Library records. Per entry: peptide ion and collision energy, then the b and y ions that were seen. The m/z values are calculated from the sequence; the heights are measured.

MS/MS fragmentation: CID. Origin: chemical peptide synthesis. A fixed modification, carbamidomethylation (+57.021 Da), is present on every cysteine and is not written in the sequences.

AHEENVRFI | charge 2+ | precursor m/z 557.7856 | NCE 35
1) 209.10; I=46 [b2+]
2) 279.17; I=4 [y2+]
3) 338.15; I=18 [b3+]
4) 418.70; I=19 [b7++]
5) 435.27; I=16 [y3+]
6) 467.19; I=7 [b4+]
7) 492.24; I=22 [b8++]
8) 522.27; I=49 [y8++]
9) 534.34; I=9 [y4+]
10) 581.23; I=3 [b5+]
11) 648.38; I=16 [y5+]
12) 680.30; I=10 [b6+]
13) 777.43; I=38 [y6+]
14) 836.40; I=4 [b7+]
15) 906.47; I=100 [y7+]

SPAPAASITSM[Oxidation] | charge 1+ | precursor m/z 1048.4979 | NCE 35
1) 353.18; I=2 [b4+]
2) 354.13; I=4 [y3+]
3) 424.22; I=5 [b5+]
4) 467.22; I=4 [y4+]
5) 495.26; I=19 [b6+]
6) 554.25; I=5 [y5+]
7) 582.29; I=8 [b7+]
8) 625.29; I=7 [y6+]
9) 695.37; I=33 [b8+]
10) 696.32; I=2 [y7+]
11) 793.38; I=100 [y8+]
12) 796.42; I=23 [b9+]
13) 864.41; I=29 [y9+]
14) 883.45; I=21 [b10+]
15) 961.47; I=3 [y10+]

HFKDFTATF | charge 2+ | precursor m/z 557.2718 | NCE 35
1) 166.09; I=11 [y1+]
2) 267.13; I=33 [y2+]
3) 285.13; I=22 [b2+]
4) 338.17; I=3 [y3+]
5) 388.69; I=3 [b6++]
6) 413.23; I=3 [b3+]
7) 415.21; I=12 [y7++]
8) 424.21; I=12 [b7++]
9) 439.22; I=11 [y4+]
10) 474.73; I=100 [b8++]
11) 488.74; I=2 [y8++]
12) 528.26; I=8 [b4+]
13) 586.29; I=5 [y5+]
14) 675.32; I=8 [b5+]
15) 776.37; I=12 [b6+]
16) 829.41; I=30 [y7+]
17) 847.41; I=50 [b7+]
18) 948.46; I=12 [b8+]
19) 976.48; I=19 [y8+]

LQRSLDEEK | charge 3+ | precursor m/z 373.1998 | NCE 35
1) 147.11; I=2 [y1+]
2) 199.63; I=1 [b3++]
3) 242.15; I=5 [b2+]
4) 243.15; I=2 [b4++]
5) 260.62; I=2 [y4++]
6) 276.16; I=16 [y2+]
7) 299.69; I=4 [b5++]
8) 357.20; I=8 [b6++]
9) 360.67; I=1 [y6++]
10) 398.25; I=3 [b3+]
11) 405.20; I=5 [y3+]
12) 421.72; I=11 [b7++]
13) 438.72; I=49 [y7++]
14) 485.28; I=5 [b4+]
15) 486.24; I=5 [b8++]
16) 502.75; I=100 [y8++]
17) 520.22; I=21 [y4+]
18) 598.37; I=2 [b5+]
19) 633.31; I=1 [y5+]
20) 713.39; I=2 [b6+]

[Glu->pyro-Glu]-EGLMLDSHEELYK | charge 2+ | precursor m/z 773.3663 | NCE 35
1) 282.14; I=7 [b3+]
2) 310.18; I=20 [y2+]
3) 409.71; I=1 [y6++]
4) 413.19; I=32 [b4+]
5) 423.26; I=15 [y3+]
6) 433.20; I=1 [b8++]
7) 453.22; I=12 [y7++]
8) 497.72; I=3 [b9++]
9) 510.74; I=9 [y8++]
10) 526.27; I=12 [b5+]
11) 552.30; I=19 [y4+]
12) 562.24; I=1 [b10++]
13) 567.28; I=28 [y9++]
14) 618.78; I=1 [b11++]
15) 632.80; I=25 [y10++]
16) 641.30; I=7 [b6+]
17) 681.35; I=19 [y5+]
18) 689.34; I=8 [y11++]
19) 700.31; I=11 [b12++]
20) 717.85; I=8 [y12++]
21) 728.33; I=11 [b7+]
22) 818.40; I=21 [y6+]
23) 865.39; I=9 [b8+]
24) 905.44; I=61 [y7+]
25) 994.43; I=23 [b9+]
26) 1020.46; I=100 [y8+]
27) 1123.47; I=31 [b10+]
28) 1133.55; I=30 [y9+]
29) 1236.56; I=47 [b11+]
30) 1264.59; I=2 [y10+]
31) 1399.62; I=26 [b12+]

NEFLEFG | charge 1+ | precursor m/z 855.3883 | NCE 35
1) 244.09; I=1 [b2+]
2) 352.15; I=2 [y3+]
3) 391.16; I=32 [b3+]
4) 465.23; I=4 [y4+]
5) 504.25; I=26 [b4+]
6) 612.30; I=12 [y5+]
7) 633.29; I=83 [b5+]
8) 780.36; I=100 [b6+]

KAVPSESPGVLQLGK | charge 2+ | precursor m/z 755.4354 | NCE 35
1) 299.21; I=15 [b3+]
2) 317.22; I=4 [y3+]
3) 445.28; I=2 [y4+]
4) 558.36; I=7 [y5+]
5) 597.33; I=3 [b12++]
6) 606.34; I=21 [y12++]
7) 612.34; I=8 [b6+]
8) 653.87; I=2 [b13++]
9) 655.87; I=17 [y13++]
10) 657.43; I=1 [y6+]
11) 682.38; I=1 [b14++]
12) 699.37; I=7 [b7+]
13) 714.45; I=2 [y7+]
14) 811.50; I=15 [y8+]
15) 898.54; I=14 [y9+]
16) 952.51; I=8 [b10+]
17) 1027.58; I=3 [y10+]
18) 1065.59; I=6 [b11+]
19) 1114.61; I=5 [y11+]
20) 1193.65; I=12 [b12+]
21) 1211.66; I=100 [y12+]
22) 1306.74; I=7 [b13+]
23) 1310.73; I=4 [y13+]
24) 1363.76; I=3 [b14+]
25) 1381.77; I=6 [y14+]

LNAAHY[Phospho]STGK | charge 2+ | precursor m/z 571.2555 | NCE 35
1) 204.13; I=7 [y2+]
2) 228.13; I=38 [b2+]
3) 254.14; I=3 [b5++]
4) 299.17; I=35 [b3+]
5) 305.18; I=6 [y3+]
6) 370.21; I=9 [b4+]
7) 386.65; I=25 [y6++]
8) 392.21; I=14 [y4+]
9) 422.17; I=18 [y7++]
10) 457.69; I=100 [y8++]
11) 469.69; I=2 [b8++]
12) 498.20; I=5 [b9++]
13) 507.27; I=33 [b5+]
14) 514.71; I=83 [y9++]
15) 635.24; I=60 [y5+]
16) 750.30; I=15 [b6+]
17) 772.30; I=97 [y6+]
18) 837.33; I=11 [b7+]
19) 843.34; I=68 [y7+]
20) 914.38; I=56 [y8+]
21) 938.38; I=13 [b8+]
22) 995.40; I=21 [b9+]
23) 1028.42; I=3 [y9+]

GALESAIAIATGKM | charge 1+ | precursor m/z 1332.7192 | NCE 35
1) 436.22; I=8 [y4+]
2) 507.26; I=17 [y5+]
3) 529.26; I=9 [b6+]
4) 620.34; I=32 [y6+]
5) 642.35; I=19 [b7+]
6) 691.38; I=55 [y7+]
7) 713.38; I=100 [b8+]
8) 804.46; I=26 [y8+]
9) 826.47; I=77 [b9+]
10) 875.50; I=12 [y9+]
11) 897.50; I=45 [b10+]
12) 962.53; I=41 [y10+]
13) 998.55; I=31 [b11+]
14) 1055.57; I=18 [b12+]
15) 1091.58; I=11 [y11+]
16) 1183.67; I=37 [b13+]
17) 1204.66; I=20 [y12+]
18) 1275.70; I=3 [y13+]

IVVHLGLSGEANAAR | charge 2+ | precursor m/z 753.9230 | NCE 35
1) 431.24; I=3 [y4+]
2) 449.29; I=16 [b4+]
3) 502.27; I=8 [y5+]
4) 562.37; I=33 [b5+]
5) 598.31; I=49 [y12++]
6) 619.39; I=9 [b6+]
7) 631.32; I=5 [y6+]
8) 647.85; I=31 [y13++]
9) 688.34; I=22 [y7+]
10) 697.38; I=4 [y14++]
11) 732.48; I=20 [b7+]
12) 775.37; I=35 [y8+]
13) 819.51; I=13 [b8+]
14) 876.53; I=2 [b9+]
15) 888.45; I=13 [y9+]
16) 945.47; I=100 [y10+]
17) 1005.57; I=5 [b10+]
18) 1058.56; I=37 [y11+]
19) 1076.61; I=3 [b11+]
20) 1190.65; I=1 [b12+]
21) 1195.62; I=10 [y12+]
22) 1261.69; I=2 [b13+]
23) 1294.69; I=2 [y13+]
24) 1332.73; I=2 [b14+]

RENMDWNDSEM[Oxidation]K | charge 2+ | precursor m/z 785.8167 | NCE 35
1) 294.15; I=14 [y2+]
2) 510.22; I=36 [y4+]
3) 646.26; I=100 [b5+]
4) 739.29; I=7 [y6+]
5) 832.34; I=14 [b6+]
6) 925.37; I=50 [y7+]
7) 946.38; I=14 [b7+]
8) 1061.41; I=93 [b8+]
9) 1148.44; I=7 [b9+]
10) 1277.49; I=50 [b10+]
11) 1424.52; I=21 [b11+]